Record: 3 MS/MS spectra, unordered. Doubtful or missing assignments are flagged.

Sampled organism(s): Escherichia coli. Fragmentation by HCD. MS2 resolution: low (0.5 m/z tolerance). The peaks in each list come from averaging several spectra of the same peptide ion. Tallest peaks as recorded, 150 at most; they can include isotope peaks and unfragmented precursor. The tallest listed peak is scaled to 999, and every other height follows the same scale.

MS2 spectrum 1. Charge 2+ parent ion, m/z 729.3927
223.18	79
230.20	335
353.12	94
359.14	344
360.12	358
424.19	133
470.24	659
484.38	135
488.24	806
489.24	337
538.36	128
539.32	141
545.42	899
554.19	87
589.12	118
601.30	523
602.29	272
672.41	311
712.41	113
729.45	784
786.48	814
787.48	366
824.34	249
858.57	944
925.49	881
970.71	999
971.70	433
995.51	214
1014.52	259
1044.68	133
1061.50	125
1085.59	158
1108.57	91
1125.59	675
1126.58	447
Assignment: Q(-17.03)M(+15.99)TQLAQLGLLSR
Probability correct: 70%
Ions assigned: 360.12 b3, 470.24 b4-H2O, 488.24 b4 or y4, 545.42 y5, 601.30 b5, 602.29 b5 M+1, 672.41 b6, 786.48 y7, 787.48 y7 M+1, 970.71 y9, 971.70 y9 M+1

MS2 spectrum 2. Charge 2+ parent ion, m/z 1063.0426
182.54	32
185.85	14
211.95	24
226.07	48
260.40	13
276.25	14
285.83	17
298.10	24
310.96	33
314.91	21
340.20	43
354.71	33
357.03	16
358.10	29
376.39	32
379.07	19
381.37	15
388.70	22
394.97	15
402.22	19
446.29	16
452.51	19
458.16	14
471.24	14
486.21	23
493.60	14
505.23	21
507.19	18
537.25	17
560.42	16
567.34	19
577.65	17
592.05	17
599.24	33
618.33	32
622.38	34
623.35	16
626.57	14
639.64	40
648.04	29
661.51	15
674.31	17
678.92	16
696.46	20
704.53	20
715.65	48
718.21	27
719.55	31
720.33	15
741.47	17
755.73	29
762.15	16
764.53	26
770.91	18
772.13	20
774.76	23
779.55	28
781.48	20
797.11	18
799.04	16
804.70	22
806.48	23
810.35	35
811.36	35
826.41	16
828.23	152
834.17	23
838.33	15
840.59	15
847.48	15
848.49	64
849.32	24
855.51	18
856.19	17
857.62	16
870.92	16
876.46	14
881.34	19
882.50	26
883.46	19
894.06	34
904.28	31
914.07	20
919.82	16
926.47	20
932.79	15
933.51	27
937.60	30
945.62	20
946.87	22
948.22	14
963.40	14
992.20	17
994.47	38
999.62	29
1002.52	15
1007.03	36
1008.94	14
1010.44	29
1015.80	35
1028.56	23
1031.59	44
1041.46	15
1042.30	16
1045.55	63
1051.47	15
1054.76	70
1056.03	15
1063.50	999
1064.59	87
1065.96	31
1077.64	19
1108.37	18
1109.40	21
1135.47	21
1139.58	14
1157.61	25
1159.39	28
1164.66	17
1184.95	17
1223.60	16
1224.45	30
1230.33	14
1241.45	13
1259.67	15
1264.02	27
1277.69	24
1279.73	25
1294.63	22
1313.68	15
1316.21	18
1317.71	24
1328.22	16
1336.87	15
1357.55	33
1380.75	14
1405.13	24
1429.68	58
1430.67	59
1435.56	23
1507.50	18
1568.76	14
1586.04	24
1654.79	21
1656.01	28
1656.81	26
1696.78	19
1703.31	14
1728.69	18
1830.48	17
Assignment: LPEMPKPQQLDTEMAQLR
Probability correct: 90%
Ions assigned: 340.20 b3, 471.24 b4, 618.33 y5, 696.46 b6, 715.65 y12++, 779.55 y13++, 828.23 y14++, 848.49 y7, 849.32 y7 M+1, 963.40 y8, 1031.59 b9-H2O, 1259.67 b11-H2O, 1277.69 b11, 1429.68 y12, 1430.67 y12 M+1, 1654.79 y14

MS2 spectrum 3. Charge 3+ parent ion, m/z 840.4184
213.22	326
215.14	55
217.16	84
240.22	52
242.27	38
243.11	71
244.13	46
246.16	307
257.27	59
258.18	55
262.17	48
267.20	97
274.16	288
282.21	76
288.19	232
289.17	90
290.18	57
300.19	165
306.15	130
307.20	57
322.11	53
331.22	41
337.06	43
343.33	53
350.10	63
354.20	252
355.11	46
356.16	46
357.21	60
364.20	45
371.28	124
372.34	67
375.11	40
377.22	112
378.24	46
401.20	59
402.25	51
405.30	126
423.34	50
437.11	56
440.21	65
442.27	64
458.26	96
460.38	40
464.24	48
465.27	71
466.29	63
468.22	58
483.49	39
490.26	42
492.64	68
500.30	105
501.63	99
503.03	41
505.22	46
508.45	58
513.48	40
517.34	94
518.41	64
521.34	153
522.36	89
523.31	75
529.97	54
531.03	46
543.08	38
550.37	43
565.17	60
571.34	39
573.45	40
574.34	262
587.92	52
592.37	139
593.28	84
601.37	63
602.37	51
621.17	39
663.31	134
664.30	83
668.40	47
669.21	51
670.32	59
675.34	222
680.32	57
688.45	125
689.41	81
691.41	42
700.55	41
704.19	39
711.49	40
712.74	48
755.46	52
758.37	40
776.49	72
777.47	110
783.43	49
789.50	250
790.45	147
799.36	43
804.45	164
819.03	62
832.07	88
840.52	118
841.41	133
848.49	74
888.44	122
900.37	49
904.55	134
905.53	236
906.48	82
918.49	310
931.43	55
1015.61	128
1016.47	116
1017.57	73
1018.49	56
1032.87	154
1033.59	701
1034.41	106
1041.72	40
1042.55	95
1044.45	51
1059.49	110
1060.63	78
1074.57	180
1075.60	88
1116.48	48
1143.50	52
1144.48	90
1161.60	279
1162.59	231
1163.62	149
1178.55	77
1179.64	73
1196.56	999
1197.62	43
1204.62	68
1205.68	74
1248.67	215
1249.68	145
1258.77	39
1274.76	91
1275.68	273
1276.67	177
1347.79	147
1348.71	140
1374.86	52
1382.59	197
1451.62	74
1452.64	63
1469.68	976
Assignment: QQVTQTMNAGIVSSGEVTSTEPVR
Probability correct: 99%
Ions assigned: 274.16 y2, 354.20 y3-NH3, 355.11 y3-NH3 M+1, 356.16 b3, 371.28 y3, 440.21 b4-NH3, 500.30 y4, 601.37 y5, 668.40 b6-H2O, 670.32 y6-H2O, 688.45 y6, 789.50 y7, 790.45 y7 M+1, 799.36 b7-H2O, 888.44 y8, 931.43 b8, 1042.55 b10-NH3, 1059.49 b10, 1060.63 b10 M+1, 1074.57 y10, 1075.60 y10 M+1, 1161.60 y11, 1162.59 y11 M+1, 1196.56 y23++, 1248.67 y12, 1249.68 y12 M+1, 1347.79 y13, 1348.71 y13 M+1